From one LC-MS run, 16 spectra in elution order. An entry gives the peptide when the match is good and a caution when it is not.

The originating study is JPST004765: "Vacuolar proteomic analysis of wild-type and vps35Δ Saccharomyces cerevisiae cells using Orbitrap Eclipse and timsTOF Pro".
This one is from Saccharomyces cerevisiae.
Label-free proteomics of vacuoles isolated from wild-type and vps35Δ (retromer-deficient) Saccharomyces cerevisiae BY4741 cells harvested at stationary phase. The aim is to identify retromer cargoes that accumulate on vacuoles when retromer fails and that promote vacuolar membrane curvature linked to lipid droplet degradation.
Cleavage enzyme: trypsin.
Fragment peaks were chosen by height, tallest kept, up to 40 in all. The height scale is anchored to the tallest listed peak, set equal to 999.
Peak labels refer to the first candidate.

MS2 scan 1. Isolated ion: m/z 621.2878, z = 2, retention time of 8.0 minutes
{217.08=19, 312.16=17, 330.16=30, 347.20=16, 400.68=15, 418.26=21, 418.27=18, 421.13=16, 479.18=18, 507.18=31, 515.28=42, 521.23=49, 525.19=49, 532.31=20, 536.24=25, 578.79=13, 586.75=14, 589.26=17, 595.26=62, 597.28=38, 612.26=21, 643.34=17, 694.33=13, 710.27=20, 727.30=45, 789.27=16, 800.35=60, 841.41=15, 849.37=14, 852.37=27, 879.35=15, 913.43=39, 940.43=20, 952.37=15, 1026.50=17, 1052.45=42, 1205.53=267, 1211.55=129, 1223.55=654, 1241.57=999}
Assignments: -
Proposed peptides: no reliable match

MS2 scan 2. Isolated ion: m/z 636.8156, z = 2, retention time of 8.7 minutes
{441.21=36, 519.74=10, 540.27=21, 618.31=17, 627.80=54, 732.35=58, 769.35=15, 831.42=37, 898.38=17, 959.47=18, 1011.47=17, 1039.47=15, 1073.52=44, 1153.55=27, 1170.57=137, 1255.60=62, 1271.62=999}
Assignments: -
Proposed peptides: not identified

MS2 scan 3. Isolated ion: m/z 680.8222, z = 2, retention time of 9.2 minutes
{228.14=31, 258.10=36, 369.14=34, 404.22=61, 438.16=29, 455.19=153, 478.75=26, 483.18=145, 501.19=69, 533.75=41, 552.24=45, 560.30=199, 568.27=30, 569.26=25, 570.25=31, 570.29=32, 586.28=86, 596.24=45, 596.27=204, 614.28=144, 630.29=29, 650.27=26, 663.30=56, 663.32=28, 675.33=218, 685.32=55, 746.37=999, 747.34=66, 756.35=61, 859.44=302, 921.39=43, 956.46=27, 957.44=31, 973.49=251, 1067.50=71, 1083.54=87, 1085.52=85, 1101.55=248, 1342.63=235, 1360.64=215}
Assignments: -
Proposed peptides: unidentified
Part of the spectrum fits: EEQNIADGVEQK, 2+, precursor 680.32. Ions: y3+ (404.22), b4+ (501.19), b5+ (614.28), y6+ (675.33), b6+ (685.32), y7+ (746.37), y9+ (973.49), y10+ (1101.55)

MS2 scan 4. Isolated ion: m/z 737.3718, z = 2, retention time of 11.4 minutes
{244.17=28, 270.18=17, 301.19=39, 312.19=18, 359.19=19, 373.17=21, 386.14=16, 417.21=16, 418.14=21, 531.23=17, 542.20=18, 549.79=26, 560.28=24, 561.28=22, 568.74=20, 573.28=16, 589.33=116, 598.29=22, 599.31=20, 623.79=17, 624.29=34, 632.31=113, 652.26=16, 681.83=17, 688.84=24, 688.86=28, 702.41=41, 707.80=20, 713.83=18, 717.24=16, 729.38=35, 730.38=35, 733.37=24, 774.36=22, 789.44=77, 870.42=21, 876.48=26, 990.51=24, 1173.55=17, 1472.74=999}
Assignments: -
Proposed peptides: unassigned

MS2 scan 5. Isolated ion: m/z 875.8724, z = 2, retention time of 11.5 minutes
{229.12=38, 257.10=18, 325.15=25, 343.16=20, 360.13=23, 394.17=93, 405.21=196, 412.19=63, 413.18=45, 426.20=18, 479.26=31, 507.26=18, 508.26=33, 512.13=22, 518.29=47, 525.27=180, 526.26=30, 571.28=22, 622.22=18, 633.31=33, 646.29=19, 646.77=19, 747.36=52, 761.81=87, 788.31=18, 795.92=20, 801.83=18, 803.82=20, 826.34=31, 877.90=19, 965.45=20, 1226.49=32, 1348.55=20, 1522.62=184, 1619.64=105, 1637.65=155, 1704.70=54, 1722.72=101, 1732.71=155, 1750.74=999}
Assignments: -
Proposed peptides: unidentified

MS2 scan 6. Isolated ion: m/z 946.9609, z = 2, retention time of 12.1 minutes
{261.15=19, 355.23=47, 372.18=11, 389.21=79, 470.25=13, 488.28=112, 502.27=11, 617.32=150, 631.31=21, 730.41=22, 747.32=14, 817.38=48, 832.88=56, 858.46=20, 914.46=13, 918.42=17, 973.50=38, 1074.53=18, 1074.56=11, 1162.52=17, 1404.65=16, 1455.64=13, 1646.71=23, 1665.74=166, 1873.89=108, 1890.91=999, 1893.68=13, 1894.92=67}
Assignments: -
Proposed peptides: not identified

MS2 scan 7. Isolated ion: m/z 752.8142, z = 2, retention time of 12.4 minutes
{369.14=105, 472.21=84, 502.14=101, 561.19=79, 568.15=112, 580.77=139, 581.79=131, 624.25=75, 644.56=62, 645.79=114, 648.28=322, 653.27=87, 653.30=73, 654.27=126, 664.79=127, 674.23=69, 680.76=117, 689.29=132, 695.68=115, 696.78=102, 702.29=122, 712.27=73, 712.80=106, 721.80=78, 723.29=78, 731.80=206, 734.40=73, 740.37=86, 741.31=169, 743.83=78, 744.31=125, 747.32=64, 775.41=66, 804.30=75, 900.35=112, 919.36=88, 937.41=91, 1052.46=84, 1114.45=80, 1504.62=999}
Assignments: -
Proposed peptides: not identified

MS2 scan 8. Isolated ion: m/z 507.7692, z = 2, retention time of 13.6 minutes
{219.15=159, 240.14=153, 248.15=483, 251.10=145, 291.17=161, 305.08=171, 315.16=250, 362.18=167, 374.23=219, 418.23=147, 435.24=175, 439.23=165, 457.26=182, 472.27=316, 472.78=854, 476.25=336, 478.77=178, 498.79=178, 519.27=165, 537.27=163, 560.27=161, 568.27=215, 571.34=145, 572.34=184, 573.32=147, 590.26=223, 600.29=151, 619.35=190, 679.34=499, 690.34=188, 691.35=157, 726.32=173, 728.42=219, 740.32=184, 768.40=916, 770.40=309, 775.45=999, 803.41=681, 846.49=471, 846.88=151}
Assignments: -
Proposed peptides: no confident match

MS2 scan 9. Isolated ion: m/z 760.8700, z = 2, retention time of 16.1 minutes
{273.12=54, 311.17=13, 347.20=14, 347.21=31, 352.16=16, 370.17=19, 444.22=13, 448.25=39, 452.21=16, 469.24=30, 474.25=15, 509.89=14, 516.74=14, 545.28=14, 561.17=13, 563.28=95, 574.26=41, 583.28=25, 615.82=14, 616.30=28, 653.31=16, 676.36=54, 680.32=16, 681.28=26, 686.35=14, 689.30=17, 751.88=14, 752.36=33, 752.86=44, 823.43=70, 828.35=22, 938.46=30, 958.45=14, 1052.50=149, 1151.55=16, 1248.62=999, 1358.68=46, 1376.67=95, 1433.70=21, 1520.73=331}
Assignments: -
Proposed peptides: unassigned

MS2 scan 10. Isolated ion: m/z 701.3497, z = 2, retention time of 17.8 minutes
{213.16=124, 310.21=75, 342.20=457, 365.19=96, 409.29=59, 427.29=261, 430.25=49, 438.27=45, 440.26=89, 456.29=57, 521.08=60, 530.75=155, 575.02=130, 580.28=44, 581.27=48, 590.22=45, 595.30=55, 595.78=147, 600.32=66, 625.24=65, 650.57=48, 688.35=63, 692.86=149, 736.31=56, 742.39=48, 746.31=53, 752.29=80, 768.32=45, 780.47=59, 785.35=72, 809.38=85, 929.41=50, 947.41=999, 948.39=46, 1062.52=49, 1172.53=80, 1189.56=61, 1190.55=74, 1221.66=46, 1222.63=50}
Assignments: -
Proposed peptides: unassigned

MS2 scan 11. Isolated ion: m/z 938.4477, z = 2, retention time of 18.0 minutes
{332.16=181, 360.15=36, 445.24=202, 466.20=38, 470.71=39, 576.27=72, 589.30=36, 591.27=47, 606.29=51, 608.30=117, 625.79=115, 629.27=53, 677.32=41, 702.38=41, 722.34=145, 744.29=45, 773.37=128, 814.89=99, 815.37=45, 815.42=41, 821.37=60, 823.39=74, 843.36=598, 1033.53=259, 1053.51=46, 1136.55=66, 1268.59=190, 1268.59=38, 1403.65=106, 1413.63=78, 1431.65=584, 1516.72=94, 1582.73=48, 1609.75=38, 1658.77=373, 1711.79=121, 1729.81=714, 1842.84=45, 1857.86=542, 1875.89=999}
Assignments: -
Proposed peptides: unknown

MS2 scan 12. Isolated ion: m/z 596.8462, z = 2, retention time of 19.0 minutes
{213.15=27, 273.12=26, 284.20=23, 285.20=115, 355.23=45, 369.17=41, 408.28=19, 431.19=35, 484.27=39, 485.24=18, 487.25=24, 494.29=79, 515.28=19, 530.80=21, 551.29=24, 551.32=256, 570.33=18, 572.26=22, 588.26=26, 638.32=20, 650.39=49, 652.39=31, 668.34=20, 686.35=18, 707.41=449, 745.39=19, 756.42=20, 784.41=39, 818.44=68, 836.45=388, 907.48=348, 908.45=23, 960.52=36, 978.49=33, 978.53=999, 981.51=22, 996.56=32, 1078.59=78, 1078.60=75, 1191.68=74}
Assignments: -
Proposed peptides: no confident match

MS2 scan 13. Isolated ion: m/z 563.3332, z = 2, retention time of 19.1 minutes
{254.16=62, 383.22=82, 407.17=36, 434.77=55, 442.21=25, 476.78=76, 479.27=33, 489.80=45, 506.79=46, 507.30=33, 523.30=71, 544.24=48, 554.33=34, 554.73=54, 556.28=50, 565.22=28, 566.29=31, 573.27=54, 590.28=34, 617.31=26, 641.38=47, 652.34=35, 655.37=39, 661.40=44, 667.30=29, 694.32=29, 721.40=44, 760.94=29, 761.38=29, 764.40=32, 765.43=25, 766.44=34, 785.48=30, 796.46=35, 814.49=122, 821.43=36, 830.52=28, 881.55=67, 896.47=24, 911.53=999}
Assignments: y9++ (506.79), precursor-H2O++ (554.33), b6+ (652.34), b7+ (765.43), y7-H2O+ (796.46), y7+ (814.49), y8+ (911.53)
Proposed peptides:
1. ITPPGWIITK	0.70

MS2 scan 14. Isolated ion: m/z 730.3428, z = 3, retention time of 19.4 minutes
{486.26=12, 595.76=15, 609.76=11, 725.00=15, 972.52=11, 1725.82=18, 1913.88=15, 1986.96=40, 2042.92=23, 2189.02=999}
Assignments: -
Proposed peptides: unidentified

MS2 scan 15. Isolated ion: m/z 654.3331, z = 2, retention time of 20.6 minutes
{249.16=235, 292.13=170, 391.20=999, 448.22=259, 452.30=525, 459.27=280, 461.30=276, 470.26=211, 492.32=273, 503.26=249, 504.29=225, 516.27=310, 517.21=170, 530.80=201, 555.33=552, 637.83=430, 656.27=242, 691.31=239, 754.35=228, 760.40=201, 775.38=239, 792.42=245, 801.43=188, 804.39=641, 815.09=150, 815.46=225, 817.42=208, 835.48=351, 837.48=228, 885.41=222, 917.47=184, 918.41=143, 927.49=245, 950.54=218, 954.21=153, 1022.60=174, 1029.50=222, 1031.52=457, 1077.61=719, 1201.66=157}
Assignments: -
Proposed peptides: no peptide assigned

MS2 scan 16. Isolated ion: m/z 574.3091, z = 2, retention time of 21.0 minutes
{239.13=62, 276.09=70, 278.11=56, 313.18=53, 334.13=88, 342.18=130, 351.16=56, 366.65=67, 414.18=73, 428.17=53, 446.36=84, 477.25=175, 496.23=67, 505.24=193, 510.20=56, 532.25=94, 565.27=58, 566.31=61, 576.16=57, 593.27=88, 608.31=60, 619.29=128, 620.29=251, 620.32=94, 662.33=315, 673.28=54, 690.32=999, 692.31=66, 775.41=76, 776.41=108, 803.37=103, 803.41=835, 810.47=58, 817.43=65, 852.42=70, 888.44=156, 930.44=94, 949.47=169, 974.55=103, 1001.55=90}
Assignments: -
Proposed peptides: unassigned